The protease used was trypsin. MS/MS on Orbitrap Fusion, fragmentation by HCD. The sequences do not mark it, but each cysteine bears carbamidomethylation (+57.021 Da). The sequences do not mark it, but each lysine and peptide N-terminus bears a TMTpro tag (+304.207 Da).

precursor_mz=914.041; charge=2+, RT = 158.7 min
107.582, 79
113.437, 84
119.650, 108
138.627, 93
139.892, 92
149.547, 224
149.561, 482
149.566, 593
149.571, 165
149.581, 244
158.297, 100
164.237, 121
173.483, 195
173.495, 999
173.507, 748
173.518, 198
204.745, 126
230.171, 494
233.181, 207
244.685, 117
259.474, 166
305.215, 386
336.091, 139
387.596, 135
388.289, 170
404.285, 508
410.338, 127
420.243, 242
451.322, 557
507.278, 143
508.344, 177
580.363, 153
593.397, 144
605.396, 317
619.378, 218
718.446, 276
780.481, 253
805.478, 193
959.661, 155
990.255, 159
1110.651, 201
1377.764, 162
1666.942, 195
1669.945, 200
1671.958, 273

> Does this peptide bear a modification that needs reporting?
Modifications to report: none.

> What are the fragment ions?
305.215: tag ion, 404.285: b(1), 451.322: y(1), 580.363: y(2), 619.378: b(3), 718.446: b(4), 780.481: y(4), 805.478: b(5)

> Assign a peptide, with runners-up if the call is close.
VSQVSLESLEK
Conf.: 99%

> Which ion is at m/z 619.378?
The annotation at m/z 619.378 is b(3), which stands for the first 3 residues (VSQ), charge 1+.

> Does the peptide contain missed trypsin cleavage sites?
No missed sites.